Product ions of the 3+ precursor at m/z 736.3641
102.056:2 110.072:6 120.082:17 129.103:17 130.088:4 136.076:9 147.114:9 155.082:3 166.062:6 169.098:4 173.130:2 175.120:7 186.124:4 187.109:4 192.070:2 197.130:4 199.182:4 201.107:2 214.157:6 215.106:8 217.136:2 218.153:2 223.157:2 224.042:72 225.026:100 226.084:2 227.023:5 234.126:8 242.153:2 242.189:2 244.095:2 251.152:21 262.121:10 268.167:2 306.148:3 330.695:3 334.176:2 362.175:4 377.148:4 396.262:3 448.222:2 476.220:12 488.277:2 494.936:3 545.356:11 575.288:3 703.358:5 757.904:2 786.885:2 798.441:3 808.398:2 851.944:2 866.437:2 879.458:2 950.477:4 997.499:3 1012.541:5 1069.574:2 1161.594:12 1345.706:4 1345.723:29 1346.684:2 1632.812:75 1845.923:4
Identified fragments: 102.056 [imm E] | 120.082 [imm F] | 175.120 [y1] | 187.109 [a2] | 215.106 [b2] | 330.695 [y5^2+] | 334.176 [a3] | 362.175 [b3] | 377.148 [DFN internal] | 448.222 [a4] | 476.220 [b4] | 545.356 [y4] | 575.288 [b5] | 808.398 [y14-NH3^2+] | 866.437 [y15^2+] | 1161.594 [y10] | 1632.812 [y14] | 1845.923 [y16]
Peptide: VDFNVPMKDGEVTDDTRIR
How sure: probable
Modified residues: none
Formula: C93H151N27O33S
Backbone bonds with an ion: 8 of 18
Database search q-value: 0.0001
Species: Bacillus subtilis
Order not fixed by the main ion series: V1-D2, P6-D9, G10-D14, T16-I18

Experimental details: The sample originates from Bacillus subtilis subsp. subtilis str. 168. Experimental condition: strain: 168. Peptides were generated by digestion with trypsin. The instrument in this experiment was Q Exactive.